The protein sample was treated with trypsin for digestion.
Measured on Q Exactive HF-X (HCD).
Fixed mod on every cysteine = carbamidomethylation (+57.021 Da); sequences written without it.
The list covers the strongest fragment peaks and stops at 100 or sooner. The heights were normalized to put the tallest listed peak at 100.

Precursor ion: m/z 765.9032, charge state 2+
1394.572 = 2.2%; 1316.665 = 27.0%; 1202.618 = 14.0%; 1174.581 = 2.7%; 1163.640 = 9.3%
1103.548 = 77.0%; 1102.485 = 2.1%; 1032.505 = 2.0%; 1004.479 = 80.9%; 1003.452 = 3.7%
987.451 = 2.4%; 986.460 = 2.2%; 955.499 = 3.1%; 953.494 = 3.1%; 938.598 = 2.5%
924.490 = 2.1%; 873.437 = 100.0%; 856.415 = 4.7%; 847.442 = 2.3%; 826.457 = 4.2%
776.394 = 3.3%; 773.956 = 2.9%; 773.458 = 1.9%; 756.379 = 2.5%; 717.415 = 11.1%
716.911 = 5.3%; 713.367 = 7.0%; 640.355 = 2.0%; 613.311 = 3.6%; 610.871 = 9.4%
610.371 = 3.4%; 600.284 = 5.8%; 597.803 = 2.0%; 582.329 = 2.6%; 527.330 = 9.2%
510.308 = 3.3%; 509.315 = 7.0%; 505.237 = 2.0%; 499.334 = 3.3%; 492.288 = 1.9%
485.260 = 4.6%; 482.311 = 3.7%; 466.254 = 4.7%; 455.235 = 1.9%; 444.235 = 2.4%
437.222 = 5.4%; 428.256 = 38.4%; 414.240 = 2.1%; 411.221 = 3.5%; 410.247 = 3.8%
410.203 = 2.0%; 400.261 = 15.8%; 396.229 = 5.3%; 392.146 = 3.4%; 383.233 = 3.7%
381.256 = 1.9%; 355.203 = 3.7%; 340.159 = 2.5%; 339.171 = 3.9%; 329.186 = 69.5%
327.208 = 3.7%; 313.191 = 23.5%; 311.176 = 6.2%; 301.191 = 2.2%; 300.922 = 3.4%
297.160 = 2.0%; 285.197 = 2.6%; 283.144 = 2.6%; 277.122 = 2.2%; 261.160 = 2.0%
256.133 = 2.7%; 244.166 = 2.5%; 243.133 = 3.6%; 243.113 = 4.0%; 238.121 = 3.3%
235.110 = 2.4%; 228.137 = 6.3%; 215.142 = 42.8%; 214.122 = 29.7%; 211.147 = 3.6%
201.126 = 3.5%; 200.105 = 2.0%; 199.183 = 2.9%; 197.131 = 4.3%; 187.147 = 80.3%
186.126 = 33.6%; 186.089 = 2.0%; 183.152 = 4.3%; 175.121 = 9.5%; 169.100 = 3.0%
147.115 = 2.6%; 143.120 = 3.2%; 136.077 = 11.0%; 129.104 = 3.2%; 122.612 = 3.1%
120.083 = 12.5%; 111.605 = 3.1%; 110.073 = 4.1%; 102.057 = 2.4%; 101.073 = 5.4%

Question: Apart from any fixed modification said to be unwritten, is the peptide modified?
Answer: No, nothing to report.

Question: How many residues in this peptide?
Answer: Length: 13 residues.

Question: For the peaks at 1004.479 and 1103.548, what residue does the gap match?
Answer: The two peaks differ by 99.069; this matches valine (V), residue mass 99.068.

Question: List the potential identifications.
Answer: TINVVMPYFGYAR (0.99)

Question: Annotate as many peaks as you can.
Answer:
m/z 120.083: immonium F
m/z 136.077: immonium Y
m/z 175.121: y1
m/z 186.126: int. NV-CO
m/z 187.147: a2
m/z 197.131: b2-H2O
m/z 214.122: int. NV
m/z 215.142: b2
m/z 228.137: int. IN
m/z 235.110: int. YA
m/z 301.191: a3
m/z 311.176: b3-H2O
m/z 313.191: int. NVV
m/z 327.208: int. INV
m/z 329.186: b3
m/z 400.261: a4
m/z 410.247: b4-H2O
m/z 428.256: b4
m/z 437.222: y7²⁺
m/z 444.235: int. NVVM
m/z 499.334: a5
m/z 509.315: b5-H2O
m/z 527.330: b5
m/z 613.311: y5
m/z 640.355: b6-H2O
m/z 856.415: y7-NH3
m/z 873.437: y7
m/z 987.451: y8-NH3
m/z 1004.479: y8
m/z 1103.548: y9
m/z 1202.618: y10
m/z 1316.665: y11

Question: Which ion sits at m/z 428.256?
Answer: Peak m/z 428.256 -> b4: the first 4 residues (TINV), charge 1+.

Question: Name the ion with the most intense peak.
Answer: The peak at m/z 873.437 comes from y7, that is, the last 7 residues (PYFGYAR), charge 1+.

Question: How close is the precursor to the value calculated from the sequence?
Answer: Calculation gives m/z 765.8923, hence an error of +14.2 ppm.

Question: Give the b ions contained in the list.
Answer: b2, b3, b4 and b5.